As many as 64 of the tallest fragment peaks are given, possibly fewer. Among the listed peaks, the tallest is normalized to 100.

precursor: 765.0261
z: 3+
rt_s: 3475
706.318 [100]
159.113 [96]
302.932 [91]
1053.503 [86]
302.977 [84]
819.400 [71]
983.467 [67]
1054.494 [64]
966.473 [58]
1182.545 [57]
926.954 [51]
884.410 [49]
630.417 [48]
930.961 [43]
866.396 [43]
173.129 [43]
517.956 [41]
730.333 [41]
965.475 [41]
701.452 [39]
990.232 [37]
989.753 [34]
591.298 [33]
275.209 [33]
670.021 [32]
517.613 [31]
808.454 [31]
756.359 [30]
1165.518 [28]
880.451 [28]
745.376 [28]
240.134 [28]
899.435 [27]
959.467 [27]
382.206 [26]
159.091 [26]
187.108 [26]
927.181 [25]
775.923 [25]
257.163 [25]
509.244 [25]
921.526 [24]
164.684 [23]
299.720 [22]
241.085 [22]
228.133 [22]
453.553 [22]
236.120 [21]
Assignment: EDVKEEPGVQESFLDANMQK (90%)
Formula: C97H153N25O37S
Error: -0.7 ppm
Matched intensity: 35%
Bonds covered: 9 of 19
Protein: Histone acetyltransferase KAT6A (KAT6A, Q92794)
Observed mass: 2292.056 Da
Residues the ladder does not order: E1-E6, P7-G8, A16-K20
Peak assignments: y5 591.298, y6 706.318, y7 819.400, y8 966.473, y9 1053.503, y10 1182.545, b6 730.333, b8 884.410, b9 983.467, y2-H2O 257.163, y10-NH3 1165.518, b8-H2O 866.396, internal PGVQ 382.206

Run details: Sample from Homo sapiens. Sample details: strain: HEK293; material: cells; extract: FLAG immunoprecipitation. The peptides come from proteins digested with trypsin. The peptide ions were fragmented by HCD; the mass spectrometer was Q Exactive HF.